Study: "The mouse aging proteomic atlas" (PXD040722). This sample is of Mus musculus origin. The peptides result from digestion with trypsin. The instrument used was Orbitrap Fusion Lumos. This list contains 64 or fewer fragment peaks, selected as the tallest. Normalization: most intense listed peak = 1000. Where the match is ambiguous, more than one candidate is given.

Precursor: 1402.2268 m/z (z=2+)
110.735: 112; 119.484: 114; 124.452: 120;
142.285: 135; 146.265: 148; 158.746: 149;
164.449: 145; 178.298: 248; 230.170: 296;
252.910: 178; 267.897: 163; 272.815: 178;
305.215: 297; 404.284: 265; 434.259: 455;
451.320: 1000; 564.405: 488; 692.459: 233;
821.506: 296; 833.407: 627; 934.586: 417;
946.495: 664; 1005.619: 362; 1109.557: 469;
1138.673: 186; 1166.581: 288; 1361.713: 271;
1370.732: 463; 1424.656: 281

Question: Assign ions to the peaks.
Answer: tag ion 305.215, b1 434.259, y1 451.320, y2 564.405, y3 692.459, y4 821.506, b6 833.407, y5 934.586, b7 946.495, y6 1005.619, b8 1109.557, b9 1166.581, b11 1424.656

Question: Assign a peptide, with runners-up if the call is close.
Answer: (+304.21)-EGGGNNLYGEEM(+15.99)VQALEQLK(+304.21) - confident, 99%

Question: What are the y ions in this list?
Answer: y1, y2, y3, y4, y5 and y6.

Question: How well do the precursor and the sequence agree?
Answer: The expected m/z is 1402.2250, making the error +1.3 ppm.

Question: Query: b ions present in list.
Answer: b1, b6, b7, b8, b9 and b11.